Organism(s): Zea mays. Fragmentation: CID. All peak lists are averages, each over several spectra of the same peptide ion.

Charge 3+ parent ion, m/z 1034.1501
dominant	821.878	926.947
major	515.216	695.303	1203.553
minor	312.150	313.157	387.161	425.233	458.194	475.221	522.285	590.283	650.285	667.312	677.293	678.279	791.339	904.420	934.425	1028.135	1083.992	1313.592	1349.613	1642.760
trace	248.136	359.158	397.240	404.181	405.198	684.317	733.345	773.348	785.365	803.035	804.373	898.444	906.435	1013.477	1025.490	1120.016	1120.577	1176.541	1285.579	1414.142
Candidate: QFGAAGYPAAPGFSILDTC[Carbamidomethyl]YDLTGHDEVK
Probability correct: 0.90
Theoretical neutral mass: 3099.4284 Da; Bonds covered: 9 of 28
Fragment ions:
684.317  y6
785.365  y7
898.444  y8
1013.477  y9
1176.541  y10
1083.992  y19^2+
1203.553  y22^2+
1313.592  y24^2+
404.181  b4
475.221  b5
695.303  b7
934.425  b10
387.161  b4-NH3
458.194  b5-NH3
515.216  b6-NH3
677.293  b7-H2O
678.279  b7-NH3
248.136  a2
667.312  a7
906.435  a10
1028.135  parent-H2O^3+